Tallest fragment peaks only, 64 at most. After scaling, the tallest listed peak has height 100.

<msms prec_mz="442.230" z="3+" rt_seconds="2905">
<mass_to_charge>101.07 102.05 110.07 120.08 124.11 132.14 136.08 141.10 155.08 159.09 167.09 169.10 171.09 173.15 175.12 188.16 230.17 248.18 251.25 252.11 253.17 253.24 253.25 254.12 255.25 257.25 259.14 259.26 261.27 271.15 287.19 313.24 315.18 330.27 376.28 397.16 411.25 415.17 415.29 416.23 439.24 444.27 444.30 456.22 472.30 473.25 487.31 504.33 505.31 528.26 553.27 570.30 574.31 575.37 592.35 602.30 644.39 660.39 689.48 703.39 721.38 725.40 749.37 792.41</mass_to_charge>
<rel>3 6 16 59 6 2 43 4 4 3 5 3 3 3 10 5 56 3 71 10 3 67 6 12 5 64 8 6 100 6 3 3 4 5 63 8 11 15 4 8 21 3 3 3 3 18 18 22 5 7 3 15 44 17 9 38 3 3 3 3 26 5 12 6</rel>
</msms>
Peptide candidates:
- HNYLVGAPGPSGR: 90%
PTMs: none; Calculated mass: 1323.6684 Da; Intensity explained: 16%; Backbone bonds with an ion: 7 of 12; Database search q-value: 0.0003; Taxon: Mytilus galloprovincialis
What each peak is:
immonium H: 110.07
immonium Y: 136.08
y1: 175.12
b2: 252.11
b3-H2O: 397.16
b3: 415.17
y4: 416.23
y5-NH3: 456.22
y5: 473.25
b4: 528.26
y6-NH3: 553.27
y6: 570.30

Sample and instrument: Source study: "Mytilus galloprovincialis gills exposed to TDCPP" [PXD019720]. The material is from Mytilus galloprovincialis. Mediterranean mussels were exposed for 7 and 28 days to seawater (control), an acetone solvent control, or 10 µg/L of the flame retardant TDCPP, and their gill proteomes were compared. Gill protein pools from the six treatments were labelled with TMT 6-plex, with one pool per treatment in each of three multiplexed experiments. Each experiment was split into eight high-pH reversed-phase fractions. Sample details: run type: fraction series; material: gills; mixed conditions: control, solvent control (acetone) and TDCPP 10 µg/L at 7 and 28 days; extract: high pH reversed-phase peptide fraction; fraction: fraction 4. For digestion, trypsin was used. Instrument: LTQ Orbitrap Elite.